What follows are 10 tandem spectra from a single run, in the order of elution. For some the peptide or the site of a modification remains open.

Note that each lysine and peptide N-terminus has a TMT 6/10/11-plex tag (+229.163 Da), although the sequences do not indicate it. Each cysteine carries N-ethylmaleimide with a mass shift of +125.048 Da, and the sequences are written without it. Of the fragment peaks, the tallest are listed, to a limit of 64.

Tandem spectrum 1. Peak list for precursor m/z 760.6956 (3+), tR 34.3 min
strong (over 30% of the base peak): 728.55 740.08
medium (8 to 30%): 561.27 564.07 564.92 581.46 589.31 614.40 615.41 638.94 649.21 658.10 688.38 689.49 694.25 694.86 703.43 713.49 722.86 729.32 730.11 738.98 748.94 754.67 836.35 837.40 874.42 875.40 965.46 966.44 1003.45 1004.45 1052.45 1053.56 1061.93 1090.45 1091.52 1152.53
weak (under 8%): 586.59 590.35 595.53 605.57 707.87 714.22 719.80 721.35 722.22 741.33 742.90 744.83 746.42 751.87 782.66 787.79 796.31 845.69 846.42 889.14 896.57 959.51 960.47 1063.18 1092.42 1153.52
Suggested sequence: YTVQDESHSEWVSCVR with an M+1 precursor [99%]
Intensity explained: 37%; Cleavages seen: 9 of 15
Fragment ions:
589.31,y(4)
590.35,y(4) iso1
614.40,y(9)++
638.94,b(9)++
658.10,y(10)++
688.38,y(5)
703.43,b(10)++ or b(4)-H2O
721.35,b(4)
754.67,prec-H2O+++
796.31,b(11)++
836.35,b(5)
837.40,b(5) iso1
874.42,y(6)
875.40,y(6) iso1
965.46,b(6)
1003.45,y(7)
1004.45,y(7) iso1
1052.45,b(7)
1053.56,b(7) iso1
1090.45,y(8)
1091.52,y(8) iso1

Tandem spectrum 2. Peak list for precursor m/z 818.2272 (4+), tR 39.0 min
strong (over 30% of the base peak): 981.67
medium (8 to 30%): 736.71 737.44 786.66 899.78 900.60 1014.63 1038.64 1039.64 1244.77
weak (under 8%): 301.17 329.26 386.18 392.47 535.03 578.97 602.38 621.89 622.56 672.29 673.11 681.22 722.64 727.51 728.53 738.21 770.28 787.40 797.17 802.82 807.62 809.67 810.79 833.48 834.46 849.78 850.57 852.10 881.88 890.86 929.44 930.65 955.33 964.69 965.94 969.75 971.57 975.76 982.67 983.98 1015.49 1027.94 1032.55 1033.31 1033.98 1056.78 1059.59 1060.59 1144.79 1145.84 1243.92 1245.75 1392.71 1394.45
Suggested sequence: VPKPTSSSTQPEGSVLRPESGSILK with an M+1 precursor [90%]; VPKPTSSSTQ(deam)PEGSVLRPESGSILK [10%]
Deamidation and a 13C precursor both add about 1 Da.
Intensity explained: 44%; Cleavages seen: 8 of 24
Fragment ions under the best match:
301.17,a(1)
329.26,b(1)
602.38,y(3)
736.71,b(10)++
737.44,b(17)+++
786.66,y(13)++
833.48,y(6)
899.78,y(15)++
964.69,b(5)-NH3
981.67,b(5)
982.67,b(5) iso1
1059.59,y(8)
1144.79,y(20)++
1243.92,y(22)++

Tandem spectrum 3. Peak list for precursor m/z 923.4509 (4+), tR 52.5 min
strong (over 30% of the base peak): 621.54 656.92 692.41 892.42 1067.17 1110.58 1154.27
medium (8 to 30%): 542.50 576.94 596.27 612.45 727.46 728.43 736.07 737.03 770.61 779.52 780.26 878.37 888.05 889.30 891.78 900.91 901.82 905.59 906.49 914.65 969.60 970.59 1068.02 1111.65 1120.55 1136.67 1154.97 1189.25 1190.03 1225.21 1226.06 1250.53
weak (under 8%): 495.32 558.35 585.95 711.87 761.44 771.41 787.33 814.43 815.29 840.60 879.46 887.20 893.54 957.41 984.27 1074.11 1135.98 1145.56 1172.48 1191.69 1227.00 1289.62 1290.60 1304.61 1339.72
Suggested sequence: RPAASSAAAASAAASSPAGGGGEAQELLEHCGVCR with an M+1 precursor [90%]
Intensity explained: 48%; Cleavages seen: 10 of 34
Fragment ions:
542.50,b(10)++
585.95,b(11)++
621.54,b(12)++
656.92,b(13)++
692.41,b(14)++
711.87,y(19)+++
736.07,b(15)++
779.52,b(16)++
787.33,y(5)
892.42,b(19)++
1067.17,y(19)++
1110.58,y(20)++
1154.27,y(21)++
1190.03,y(22)++
1225.21,y(23)++
1339.72,y(26)++

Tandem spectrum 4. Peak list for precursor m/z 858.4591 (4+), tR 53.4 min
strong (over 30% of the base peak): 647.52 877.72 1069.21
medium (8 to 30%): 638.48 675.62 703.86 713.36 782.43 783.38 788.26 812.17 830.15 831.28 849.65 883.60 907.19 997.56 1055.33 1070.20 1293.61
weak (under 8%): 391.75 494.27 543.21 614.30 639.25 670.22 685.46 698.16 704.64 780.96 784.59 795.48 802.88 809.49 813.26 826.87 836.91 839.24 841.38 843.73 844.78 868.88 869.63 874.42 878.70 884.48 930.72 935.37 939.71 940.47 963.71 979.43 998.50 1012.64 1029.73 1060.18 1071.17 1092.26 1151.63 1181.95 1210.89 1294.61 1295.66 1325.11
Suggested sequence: ALLGTVNGGPQHWHDGPGIPQAGGTPAAPSALR with an M+1 precursor [98%]
Intensity explained: 57%; Cleavages seen: 9 of 32
Fragment ions:
391.75,y(8)++
614.30,y(6)
647.52,y(14)++
675.62,b(18)+++
703.86,y(15)++
713.36,b(19)+++
782.43,y(8)
783.38,y(8) iso1
788.26,b(21)+++
809.49,y(18)++
849.65,b(14)++
883.60,y(9) or b(25)+++
907.19,b(15)++
940.47,y(10)
997.56,y(11)
998.50,y(11) iso1
1069.21,b(19)++
1293.61,y(14)
1294.61,y(14) iso1

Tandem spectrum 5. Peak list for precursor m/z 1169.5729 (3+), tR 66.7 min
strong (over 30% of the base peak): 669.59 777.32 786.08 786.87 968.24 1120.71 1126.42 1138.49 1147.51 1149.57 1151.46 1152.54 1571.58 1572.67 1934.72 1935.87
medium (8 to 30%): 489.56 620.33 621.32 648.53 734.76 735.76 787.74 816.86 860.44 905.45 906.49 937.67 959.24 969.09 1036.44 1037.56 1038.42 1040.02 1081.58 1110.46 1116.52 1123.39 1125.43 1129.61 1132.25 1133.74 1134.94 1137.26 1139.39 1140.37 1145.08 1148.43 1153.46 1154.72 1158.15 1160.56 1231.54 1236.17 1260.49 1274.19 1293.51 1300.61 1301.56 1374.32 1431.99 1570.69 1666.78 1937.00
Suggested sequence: YKVEYPVMYSTDPENGHMFNCIQR with an M+2 precursor [85%]
Intensity explained: 28%; Cleavages seen: 9 of 23
Fragment ions:
669.59,b(7)++
786.08,y(12)++
860.44,b(10)++
905.45,y(6)
937.67,y(15)++
959.24,b(12)-H2O++
968.24,b(12)++
1036.44,y(7)
1038.42,y(23)+++
1138.49,b(15)++
1300.61,b(18)++
1374.32,b(19)++
1570.69,y(12)

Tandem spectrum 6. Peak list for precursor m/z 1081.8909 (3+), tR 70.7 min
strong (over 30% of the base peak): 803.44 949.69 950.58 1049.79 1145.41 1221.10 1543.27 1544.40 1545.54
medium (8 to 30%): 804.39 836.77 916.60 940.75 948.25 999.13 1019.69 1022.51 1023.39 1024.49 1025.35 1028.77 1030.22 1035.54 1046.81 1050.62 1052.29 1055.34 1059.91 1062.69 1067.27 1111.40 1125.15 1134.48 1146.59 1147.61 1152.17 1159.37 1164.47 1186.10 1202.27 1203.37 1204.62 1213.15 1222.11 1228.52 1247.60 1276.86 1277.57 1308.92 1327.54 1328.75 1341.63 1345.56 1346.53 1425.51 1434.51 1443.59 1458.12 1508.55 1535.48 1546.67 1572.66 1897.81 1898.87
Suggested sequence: VCMDLN(deam)DTVPEYKETTEESVK [50%]; VCMDLNDTVPEYKETTEESVK with an M+1 precursor [40%]
Deamidation and a 13C precursor both add about 1 Da.
Fragment ions under the best match:
803.44,b(4)
804.39,b(4) iso1
836.77,y(10)++
916.60,b(5)
949.69,y(12)++
999.13,y(13)++
1022.51,y(7)
1049.79,y(14)++
1221.10,y(17)++
1247.60,b(8)
1277.57,b(17)++
1341.63,b(18)++
1346.53,b(9)
1443.59,b(10)
1458.12,y(20)++
1572.66,b(11)

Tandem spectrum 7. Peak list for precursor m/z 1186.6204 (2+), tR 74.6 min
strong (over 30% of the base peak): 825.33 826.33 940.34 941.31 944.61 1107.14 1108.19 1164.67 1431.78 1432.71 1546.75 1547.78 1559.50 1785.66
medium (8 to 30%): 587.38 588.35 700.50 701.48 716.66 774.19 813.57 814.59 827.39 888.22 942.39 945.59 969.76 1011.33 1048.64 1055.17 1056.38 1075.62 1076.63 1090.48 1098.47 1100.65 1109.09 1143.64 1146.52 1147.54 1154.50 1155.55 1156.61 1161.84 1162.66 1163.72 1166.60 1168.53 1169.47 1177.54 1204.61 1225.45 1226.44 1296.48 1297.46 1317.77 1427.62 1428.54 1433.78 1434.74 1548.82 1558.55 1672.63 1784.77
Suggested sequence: KLLMMAGIDDCYTSAR with an M+1 precursor [99%]
Intensity explained: 41%; Cleavages seen: 9 of 15
Fragment ions:
587.38,b(1)
700.50,b(2)
701.48,b(2) iso1
813.57,b(3)
825.33,y(6)
826.33,y(6) iso1
940.34,y(7)
941.31,y(7) iso1
944.61,b(4)
945.59,b(4) iso1
1075.62,b(5)
1168.53,y(9)
1225.45,y(10)
1226.44,y(10) iso1
1296.48,y(11)
1427.62,y(12)
1431.78,b(9)
1546.75,b(10)
1558.55,y(13)
1784.77,y(15)

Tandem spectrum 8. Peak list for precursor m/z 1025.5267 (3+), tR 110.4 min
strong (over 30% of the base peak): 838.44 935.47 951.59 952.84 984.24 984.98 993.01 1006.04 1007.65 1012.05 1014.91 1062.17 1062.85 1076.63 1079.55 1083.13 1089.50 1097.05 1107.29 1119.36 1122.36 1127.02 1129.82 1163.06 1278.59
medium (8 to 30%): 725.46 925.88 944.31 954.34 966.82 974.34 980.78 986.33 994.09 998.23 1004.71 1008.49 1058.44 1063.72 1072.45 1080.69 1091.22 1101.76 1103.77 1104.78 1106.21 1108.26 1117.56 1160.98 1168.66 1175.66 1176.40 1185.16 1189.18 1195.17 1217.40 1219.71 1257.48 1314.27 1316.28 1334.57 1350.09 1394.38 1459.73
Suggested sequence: EVFGSGTACQVCPVHQILYEGK with an M+1 precursor [25%]
Fragment ions:
725.46,y(4)
838.44,y(5)
951.59,y(6)
998.23,b(15)++
1062.17,b(16)++
1079.55,y(7)
1080.69,y(7) iso1
1163.06,y(17)++
1334.57,b(10)

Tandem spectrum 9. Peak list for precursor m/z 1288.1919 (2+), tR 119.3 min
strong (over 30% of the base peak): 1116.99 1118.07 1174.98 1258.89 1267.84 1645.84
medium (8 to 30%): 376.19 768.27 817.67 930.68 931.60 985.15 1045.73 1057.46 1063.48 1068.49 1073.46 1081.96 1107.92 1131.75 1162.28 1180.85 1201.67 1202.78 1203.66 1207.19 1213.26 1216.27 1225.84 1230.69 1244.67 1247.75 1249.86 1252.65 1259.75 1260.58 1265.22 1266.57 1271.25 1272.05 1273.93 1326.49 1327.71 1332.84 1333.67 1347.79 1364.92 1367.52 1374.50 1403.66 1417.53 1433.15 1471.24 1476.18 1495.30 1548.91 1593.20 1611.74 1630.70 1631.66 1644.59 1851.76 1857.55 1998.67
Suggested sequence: IPHFGYCDEIDLTQLVK with an M+1 precursor [65%]
Fragment ions:
376.19,y(1)
817.67,y(5)
930.68,y(6)
1045.73,y(7)
1116.99,y(16)++
1630.70,y(11)
1631.66,y(11) iso1
1644.59,b(11)

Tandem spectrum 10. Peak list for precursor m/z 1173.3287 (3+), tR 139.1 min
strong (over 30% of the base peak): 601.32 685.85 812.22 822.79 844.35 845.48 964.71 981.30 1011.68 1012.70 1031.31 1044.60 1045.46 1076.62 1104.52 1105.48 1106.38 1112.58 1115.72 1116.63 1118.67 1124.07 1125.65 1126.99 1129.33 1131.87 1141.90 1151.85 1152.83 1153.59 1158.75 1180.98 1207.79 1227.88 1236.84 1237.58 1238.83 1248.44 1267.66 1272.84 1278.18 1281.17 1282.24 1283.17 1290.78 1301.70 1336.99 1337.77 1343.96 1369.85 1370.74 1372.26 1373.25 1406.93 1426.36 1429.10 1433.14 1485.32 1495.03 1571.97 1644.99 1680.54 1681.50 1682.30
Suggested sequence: LGESCIFAPAN(deam)VTSEKEIQAALTLAK [50%]; LGESCIFAPANVTSEKEIQ(deam)AALTLAK [35%]
Positional isomers that this scan does not fully resolve.
Fragment ions under the best match:
844.35,b(5)
845.48,y(6)
981.30,y(14)++
1044.60,y(8)
1104.52,b(7)
1105.48,b(7) iso1
1124.07,y(17)++
1180.98,b(17)++
1207.79,y(19)++
1237.58,b(18)++
1281.17,y(20)++
1301.70,b(19)++
1571.97,b(25)++

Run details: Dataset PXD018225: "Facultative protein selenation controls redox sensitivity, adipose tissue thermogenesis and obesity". Sample organism: Mus musculus. The study developed a mass spectrometric method to detect selenium incorporated into proteins in place of sulfur, focusing on thermogenic adipose tissue in mice. It examined facultative selenocysteine incorporation at cysteine sites such as UCP1 C253 and the effect of dietary selenium supplementation. Proteins were proteolysed with trypsin. Instrument: LTQ Orbitrap Velos; fragmentation: CID. Low-resolution MS/MS; allow 0.5 m/z on fragment masses.